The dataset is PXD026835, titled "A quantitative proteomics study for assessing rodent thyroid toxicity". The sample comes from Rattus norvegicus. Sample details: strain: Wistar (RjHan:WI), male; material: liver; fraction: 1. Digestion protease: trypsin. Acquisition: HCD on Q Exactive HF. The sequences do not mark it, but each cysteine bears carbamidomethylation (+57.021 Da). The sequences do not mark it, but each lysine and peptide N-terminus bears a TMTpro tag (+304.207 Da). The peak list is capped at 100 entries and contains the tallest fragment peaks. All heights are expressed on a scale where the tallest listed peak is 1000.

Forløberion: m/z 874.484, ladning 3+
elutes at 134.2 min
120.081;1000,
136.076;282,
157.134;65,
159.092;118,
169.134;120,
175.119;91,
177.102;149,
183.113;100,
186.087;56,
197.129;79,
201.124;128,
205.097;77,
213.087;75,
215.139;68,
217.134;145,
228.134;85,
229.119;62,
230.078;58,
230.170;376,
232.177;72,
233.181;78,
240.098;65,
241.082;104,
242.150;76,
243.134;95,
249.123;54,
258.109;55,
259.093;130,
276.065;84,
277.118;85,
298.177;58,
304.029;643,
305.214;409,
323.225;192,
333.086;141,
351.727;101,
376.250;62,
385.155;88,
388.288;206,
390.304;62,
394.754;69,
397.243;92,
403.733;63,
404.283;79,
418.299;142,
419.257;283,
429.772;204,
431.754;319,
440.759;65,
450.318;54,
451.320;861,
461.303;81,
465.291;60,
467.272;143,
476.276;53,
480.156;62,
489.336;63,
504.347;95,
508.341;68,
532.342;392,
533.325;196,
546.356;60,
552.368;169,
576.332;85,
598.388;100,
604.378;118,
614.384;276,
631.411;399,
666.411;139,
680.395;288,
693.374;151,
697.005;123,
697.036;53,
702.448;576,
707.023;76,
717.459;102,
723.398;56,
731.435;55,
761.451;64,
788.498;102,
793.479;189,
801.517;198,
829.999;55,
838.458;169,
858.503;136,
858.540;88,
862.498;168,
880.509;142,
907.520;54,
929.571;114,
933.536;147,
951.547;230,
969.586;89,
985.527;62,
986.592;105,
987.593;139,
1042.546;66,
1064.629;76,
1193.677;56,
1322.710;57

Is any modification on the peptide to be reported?
No reportable modification.

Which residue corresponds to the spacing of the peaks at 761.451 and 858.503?
Difference 97.052, in line with proline (P) (residue mass 97.053).

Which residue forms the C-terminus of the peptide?
K, that is, lysine.

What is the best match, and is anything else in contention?
* LDFLSALEEVIDNPFYK [99%]

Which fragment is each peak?
Imm-F at 120.081 | y1 at 451.320 | intact tag at 305.214 | b3 at 680.395 | Imm-Y at 136.076 | y2 at 614.384 | b6 at 951.547 | b2 at 533.325 | b4 at 793.479 | b5-H2O at 862.498 | b6-H2O at 933.536 | b1 at 418.299 | b5 at 880.509 | y4 at 858.503 | b7 at 1064.629 | y3 at 761.451 | a1 at 390.304 | b9 at 1322.710 | b8 at 1193.677

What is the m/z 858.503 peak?
The signal at m/z 858.503 is annotated y4: the last 4 residues (PFYK), charge 1+.